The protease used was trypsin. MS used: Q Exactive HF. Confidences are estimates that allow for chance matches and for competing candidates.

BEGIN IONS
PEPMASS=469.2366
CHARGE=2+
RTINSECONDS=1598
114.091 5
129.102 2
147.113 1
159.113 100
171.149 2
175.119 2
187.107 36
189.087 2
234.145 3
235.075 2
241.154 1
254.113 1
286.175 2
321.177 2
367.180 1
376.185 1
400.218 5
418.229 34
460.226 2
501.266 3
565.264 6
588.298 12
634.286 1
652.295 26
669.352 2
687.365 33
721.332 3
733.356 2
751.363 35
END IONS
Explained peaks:
y1-H2O	129.102
y1	147.113
a2	159.113
b2	187.107
y2	234.145
SM[Oxidation] internal	235.075
b3	286.175
y3	321.177
y7-H2O++	367.180
y7++	376.185
y4-H2O	400.218
y4	418.229
parent-H2O++	460.226
y5-CH4SO	501.266
y5	565.264
y6-CH4SO	588.298
y6-H2O	634.286
y6	652.295
y7-CH4SO	687.365
y7-H2O	733.356
y7	751.363
Top candidate: SVVSM[Oxidation]PSSK (0.99)
Modifications: oxidation on M5
Monoisotopic mass: 936.4586 Da
Share of listed intensity explained: 95%
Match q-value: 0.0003
Observed mass: 936.459 Da